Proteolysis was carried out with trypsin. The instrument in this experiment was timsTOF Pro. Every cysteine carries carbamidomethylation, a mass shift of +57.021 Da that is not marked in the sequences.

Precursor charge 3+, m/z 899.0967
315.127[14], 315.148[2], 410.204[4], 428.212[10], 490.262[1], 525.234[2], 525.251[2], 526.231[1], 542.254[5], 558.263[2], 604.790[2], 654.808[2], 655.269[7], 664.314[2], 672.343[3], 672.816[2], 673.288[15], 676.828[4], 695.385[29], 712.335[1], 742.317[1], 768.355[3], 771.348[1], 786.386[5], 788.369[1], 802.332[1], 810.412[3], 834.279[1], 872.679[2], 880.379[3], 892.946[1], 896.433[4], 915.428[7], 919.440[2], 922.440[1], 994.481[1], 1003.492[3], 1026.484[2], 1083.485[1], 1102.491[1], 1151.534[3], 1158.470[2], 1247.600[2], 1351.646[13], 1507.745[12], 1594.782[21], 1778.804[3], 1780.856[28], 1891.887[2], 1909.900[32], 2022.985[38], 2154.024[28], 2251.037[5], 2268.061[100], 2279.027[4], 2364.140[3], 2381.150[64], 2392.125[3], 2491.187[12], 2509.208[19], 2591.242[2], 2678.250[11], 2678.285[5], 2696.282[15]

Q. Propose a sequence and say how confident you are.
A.
1) DAQINMLEWSRPDLESDPYIFR | high, 99%

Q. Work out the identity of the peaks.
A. [(315.127, "b_3+"), (410.204, "b_4-H2O+"), (428.212, "b_4+"), (525.234, "b_5-NH3+"), (542.254, "b_5+"), (672.816, "b_11++"), (695.385, "y_5+"), (712.335, "b_12-H2O++"), (810.412, "y_6+"), (915.428, "b_8+"), (1026.484, "y_8+"), (1083.485, "b_9-H2O+"), (1351.646, "y_11+"), (1507.745, "y_12+"), (1594.782, "y_13+"), (1780.856, "y_14+"), (1891.887, "y_15-H2O+"), (1909.900, "y_15+"), (2022.985, "y_16+"), (2154.024, "y_17+"), (2251.037, "y_18-NH3+"), (2268.061, "y_18+"), (2364.140, "y_19-NH3+"), (2381.150, "y_19+"), (2491.187, "y_20-H2O+"), (2509.208, "y_20+")]

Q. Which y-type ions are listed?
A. y5, y6, y8, y11, y12, y13, y14, y15, y16, y17, y18, y19 and y20.

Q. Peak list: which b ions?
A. b3, b4, b5, b8 and b11.

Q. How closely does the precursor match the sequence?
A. Since the calculated m/z is 899.0989, the error works out to -2.4 ppm.

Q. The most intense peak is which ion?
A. The peak at m/z 2268.061 belongs to y_18+, i.e. the last 18 residues (NMLEWSRPDLESDPYIFR), charge 1+.